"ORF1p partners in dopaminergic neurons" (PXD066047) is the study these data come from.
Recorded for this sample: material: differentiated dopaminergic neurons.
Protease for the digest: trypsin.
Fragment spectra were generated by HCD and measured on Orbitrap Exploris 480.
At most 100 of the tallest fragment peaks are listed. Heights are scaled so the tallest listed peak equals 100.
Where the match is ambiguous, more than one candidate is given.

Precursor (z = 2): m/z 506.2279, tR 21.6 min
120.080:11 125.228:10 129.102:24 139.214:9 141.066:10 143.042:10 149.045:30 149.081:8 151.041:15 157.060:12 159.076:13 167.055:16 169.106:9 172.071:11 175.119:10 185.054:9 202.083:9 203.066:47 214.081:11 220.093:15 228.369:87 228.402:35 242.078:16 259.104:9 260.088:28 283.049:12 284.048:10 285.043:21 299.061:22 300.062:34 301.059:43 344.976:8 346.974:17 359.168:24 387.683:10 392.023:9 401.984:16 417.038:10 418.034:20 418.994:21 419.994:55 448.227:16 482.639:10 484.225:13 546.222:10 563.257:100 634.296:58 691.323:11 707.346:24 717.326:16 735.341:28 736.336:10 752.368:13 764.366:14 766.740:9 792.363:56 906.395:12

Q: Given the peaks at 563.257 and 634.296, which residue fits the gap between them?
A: A residue mass of 71.037, that of alanine (A), matches the observed gap of 71.039.

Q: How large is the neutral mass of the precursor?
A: 1010.441 Da, obtained as 2 × (m/z − 1.00728).

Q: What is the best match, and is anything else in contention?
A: RGSFDATGNS
Match confidence: very high

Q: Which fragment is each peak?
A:
220.093: y2 +NS
448.227: b4
563.257: b5 +D
634.296: b6 +A
735.341: b7 +T
792.363: b8 +G
202.083: y2-H2O
203.066: y2-NH3
259.104: y3-H2O
260.088: y3-NH3
717.326: b7-H2O
359.168: b7-H2O++
387.683: b8-H2O++
707.346: a7
764.366: a8
120.080: imm(F)

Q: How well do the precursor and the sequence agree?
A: -0.5 ppm, based on a calculated m/z of 506.2281.

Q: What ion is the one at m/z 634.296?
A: It is b6 at m/z 634.296: the first 6 residues (RGSFDA), charge 1+.

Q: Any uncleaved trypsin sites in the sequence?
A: 1 (after R1).